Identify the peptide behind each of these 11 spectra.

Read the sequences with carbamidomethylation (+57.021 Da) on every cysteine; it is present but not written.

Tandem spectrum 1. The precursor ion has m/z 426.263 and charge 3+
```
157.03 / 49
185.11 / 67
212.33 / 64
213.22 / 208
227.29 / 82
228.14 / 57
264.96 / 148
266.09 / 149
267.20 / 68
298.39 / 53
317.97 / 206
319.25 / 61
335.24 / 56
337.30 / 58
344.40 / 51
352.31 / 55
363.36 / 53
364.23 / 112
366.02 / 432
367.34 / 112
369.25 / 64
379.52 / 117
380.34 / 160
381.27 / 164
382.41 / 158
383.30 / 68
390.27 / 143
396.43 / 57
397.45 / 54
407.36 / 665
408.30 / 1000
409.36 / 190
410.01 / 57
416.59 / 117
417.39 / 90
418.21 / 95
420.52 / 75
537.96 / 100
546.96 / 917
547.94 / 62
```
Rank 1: ALGSLSILPHLR (0.85)
What each peak is:
ion	m/z
y(3)(2+)	213.22
y(10)(2+)	546.96
b(2)	185.11
y(3)-H2O	407.36
y(10)-H2O(2+)	537.96

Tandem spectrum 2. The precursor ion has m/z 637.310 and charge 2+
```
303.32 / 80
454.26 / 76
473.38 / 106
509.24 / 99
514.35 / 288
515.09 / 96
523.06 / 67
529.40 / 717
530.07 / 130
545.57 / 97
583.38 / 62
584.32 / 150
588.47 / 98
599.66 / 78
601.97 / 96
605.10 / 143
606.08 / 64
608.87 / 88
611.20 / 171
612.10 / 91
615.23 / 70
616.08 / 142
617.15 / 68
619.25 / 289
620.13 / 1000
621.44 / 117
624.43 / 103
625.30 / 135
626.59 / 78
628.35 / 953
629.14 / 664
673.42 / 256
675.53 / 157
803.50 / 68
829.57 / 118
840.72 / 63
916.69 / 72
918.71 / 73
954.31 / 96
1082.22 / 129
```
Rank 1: QLNDQSDGLQR (0.99)
What each peak is:
ion	m/z
y(2)	303.32
y(4)	473.38
y(5)	588.47
y(6)	675.53
y(7)	803.50
y(8)	918.71
b(4)-NH3	454.26
b(8)-H2O	840.72
precursor-H2O(2+)	628.35

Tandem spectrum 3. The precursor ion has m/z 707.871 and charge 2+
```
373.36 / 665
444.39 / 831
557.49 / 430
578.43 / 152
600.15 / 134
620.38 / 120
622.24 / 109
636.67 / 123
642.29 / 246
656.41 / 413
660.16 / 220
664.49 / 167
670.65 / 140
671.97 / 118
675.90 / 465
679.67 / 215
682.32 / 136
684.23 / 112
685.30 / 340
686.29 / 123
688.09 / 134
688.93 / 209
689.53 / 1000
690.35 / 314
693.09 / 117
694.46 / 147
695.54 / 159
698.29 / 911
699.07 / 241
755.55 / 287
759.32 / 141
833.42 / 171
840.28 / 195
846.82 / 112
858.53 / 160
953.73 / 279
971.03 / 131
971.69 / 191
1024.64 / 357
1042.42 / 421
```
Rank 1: SGDGPM[Oxidation]VVVLAPTR (0.99)
What each peak is:
ion	m/z
y(3)	373.36
y(4)	444.39
y(5)	557.49
y(6)	656.41
y(7)	755.55
y(11)(2+)	578.43
y(13)(2+)	664.49
b(8)	759.32
b(9)	858.53
b(10)	971.69
b(7)-H2O	642.29
b(11)-H2O	1024.64

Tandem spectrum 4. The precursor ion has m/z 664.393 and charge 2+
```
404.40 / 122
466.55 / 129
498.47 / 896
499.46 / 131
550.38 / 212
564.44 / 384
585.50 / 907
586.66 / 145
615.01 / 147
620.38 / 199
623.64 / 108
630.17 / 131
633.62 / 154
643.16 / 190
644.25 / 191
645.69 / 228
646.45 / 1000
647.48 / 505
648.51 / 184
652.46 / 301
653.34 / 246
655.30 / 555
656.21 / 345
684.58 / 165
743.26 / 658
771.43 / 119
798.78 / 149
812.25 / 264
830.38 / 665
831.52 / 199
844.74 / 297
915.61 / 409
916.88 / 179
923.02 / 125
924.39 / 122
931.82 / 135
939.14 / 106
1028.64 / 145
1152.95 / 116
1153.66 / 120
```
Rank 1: TVVIACVSPLLR (0.99)
What each peak is:
ion	m/z
y(4)	498.47
y(5)	585.50
y(6)	684.58
y(7)	844.74
y(8)	915.61
y(9)	1028.64
y(10)(2+)	564.44
b(6)	644.25
b(8)	830.38
b(11)	1153.66
b(5)-H2O	466.55
precursor-H2O(2+)	655.30
y(4) 13C	499.46
y(5) 13C	586.66
b(8) 13C	831.52

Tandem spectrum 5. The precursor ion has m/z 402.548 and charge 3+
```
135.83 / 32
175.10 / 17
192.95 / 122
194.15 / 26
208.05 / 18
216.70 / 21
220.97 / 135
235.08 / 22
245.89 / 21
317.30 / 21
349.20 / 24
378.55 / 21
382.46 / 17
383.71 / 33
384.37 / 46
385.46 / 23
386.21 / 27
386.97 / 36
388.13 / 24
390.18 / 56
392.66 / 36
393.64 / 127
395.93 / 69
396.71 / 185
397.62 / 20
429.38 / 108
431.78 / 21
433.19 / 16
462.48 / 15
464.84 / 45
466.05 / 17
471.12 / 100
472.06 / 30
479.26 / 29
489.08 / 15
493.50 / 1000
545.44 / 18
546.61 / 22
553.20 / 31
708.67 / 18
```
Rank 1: GYGAAGRPESIK (0.90)
What each peak is:
ion	m/z
y(7)(2+)	393.64
y(8)(2+)	429.38
y(10)(2+)	493.50
b(2)	220.97
b(4)	349.20
b(7)(2+)	317.30
a(2)	192.95
precursor-H2O(3+)	396.71

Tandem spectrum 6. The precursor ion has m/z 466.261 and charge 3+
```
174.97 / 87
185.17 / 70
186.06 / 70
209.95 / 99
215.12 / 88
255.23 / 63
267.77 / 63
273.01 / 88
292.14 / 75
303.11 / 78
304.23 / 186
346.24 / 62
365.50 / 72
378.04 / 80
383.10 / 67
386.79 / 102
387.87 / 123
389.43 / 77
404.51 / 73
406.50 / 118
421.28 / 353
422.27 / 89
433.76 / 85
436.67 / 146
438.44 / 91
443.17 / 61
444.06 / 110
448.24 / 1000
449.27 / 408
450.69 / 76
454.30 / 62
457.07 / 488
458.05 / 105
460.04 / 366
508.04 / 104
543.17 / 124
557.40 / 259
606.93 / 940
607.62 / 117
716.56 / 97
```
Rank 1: ALVVIFGADAAGHR (0.90)
What each peak is:
ion	m/z
y(1)	174.97
y(8)(2+)	378.04
y(10)(2+)	508.04
y(11)(2+)	557.40
y(12)(2+)	606.93
b(2)	185.17
b(4)	383.10
b(9)(2+)	444.06
b(12)(2+)	543.17

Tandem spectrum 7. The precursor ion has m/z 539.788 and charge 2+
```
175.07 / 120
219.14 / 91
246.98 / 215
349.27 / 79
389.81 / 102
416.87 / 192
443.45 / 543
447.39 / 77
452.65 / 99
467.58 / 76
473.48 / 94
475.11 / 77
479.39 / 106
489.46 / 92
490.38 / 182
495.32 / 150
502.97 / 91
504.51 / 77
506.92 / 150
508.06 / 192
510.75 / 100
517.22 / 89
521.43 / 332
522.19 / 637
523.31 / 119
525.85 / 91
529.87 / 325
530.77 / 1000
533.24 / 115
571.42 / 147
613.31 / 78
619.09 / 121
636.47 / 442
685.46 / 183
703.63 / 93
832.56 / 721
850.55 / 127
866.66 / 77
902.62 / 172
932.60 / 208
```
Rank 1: VFFNQPAQK (0.99)
What each peak is:
ion	m/z
y(4)	443.45
y(5)	571.42
y(6)	685.46
y(7)	832.56
y(7)(2+)	416.87
b(5)	636.47
b(8)	932.60
a(2)	219.14
b(4)-H2O or y(8)(2+)	490.38
precursor-H2O(2+)	530.77

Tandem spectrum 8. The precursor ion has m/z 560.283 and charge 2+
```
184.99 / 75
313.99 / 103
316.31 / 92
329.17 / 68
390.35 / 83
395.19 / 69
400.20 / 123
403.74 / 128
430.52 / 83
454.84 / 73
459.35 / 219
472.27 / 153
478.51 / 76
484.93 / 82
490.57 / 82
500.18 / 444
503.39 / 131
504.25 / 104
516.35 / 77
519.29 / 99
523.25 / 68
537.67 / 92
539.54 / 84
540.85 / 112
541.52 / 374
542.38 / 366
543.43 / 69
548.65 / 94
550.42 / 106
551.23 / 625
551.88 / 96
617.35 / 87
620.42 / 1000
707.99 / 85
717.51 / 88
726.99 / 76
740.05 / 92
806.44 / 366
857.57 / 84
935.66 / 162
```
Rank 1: LAEWPQYGR (0.99)
What each peak is:
ion	m/z
y(3)	395.19
y(4)	523.25
y(5)	620.42
y(6)	806.44
y(6)(2+)	403.74
y(7)	935.66
b(2)	184.99
b(3)	313.99
b(4)	500.18
a(4)	472.27
precursor-H2O(2+)	551.23

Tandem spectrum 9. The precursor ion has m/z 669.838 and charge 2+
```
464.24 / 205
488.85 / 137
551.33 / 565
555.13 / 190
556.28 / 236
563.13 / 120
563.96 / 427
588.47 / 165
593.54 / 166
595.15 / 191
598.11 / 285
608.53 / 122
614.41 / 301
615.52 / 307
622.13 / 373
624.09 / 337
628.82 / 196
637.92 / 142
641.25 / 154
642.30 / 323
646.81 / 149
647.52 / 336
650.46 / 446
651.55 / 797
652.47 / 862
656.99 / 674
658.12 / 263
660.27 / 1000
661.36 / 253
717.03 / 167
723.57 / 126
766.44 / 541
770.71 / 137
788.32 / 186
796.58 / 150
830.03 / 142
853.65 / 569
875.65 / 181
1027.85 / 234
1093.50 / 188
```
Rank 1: VIVSSSSGASAAM[Oxidation]R (0.99)
What each peak is:
ion	m/z
y(4)	464.24
y(5)	551.33
y(6)	622.13
y(8)	766.44
y(9)	853.65
y(12)(2+)	563.96
b(7)	660.27
b(9)	788.32
b(10)	875.65
b(7) 13C	661.36

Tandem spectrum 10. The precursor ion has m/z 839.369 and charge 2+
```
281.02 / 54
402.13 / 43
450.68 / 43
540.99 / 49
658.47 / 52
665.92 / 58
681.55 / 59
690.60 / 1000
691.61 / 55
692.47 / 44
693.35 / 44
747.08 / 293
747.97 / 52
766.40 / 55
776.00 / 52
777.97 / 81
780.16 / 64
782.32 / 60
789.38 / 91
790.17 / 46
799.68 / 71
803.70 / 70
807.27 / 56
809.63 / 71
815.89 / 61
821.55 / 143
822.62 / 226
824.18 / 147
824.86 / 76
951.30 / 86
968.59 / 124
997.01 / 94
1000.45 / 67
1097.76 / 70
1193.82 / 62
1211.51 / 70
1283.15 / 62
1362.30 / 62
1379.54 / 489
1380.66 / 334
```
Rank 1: NALPANEGEGEQSSM[Oxidation]K (0.90)
What each peak is:
ion	m/z
y(7)	782.32
y(9)	968.59
y(11)	1211.51
y(13)	1379.54
y(13)(2+)	690.60
y(14)(2+)	747.08
y(9)-NH3	951.30
b(3)-H2O	281.02
y(13) 13C	1380.66

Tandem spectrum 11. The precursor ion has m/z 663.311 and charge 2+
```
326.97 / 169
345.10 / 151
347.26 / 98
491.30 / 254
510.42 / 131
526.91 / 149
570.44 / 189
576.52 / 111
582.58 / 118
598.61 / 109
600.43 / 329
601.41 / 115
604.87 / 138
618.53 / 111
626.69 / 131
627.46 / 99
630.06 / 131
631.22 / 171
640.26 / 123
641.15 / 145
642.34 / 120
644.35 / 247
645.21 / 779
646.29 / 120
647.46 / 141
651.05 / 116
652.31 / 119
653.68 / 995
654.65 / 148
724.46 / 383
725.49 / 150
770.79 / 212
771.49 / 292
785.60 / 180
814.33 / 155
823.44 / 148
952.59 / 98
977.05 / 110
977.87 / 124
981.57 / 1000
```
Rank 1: DASAPVSQYMTR (0.90)
What each peak is:
ion	m/z
y(4)	570.44
y(6)	785.60
y(8)	981.57
y(8)(2+)	491.30
y(9)(2+)	526.91
b(4)	345.10

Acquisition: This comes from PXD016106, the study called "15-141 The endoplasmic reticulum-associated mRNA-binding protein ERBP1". Origin (species): Trypanosoma brucei. The study characterises the Trypanosoma brucei ER-associated mRNA-binding protein ERBP1. Proteins co-purifying with TAP-tagged ERBP1 from bloodstream-form cells were identified by LC-MS in three independent experiments, with TAP-GFP cell lines as control. The sample: material: bloodstream-form cells, affinity-purified protein complexes; extract: tandem affinity purification eluate. Cleavage enzyme: trypsin. Instrument = LTQ Orbitrap; fragmentation = CID. Fragment masses are of low resolution, good to about 0.5 m/z.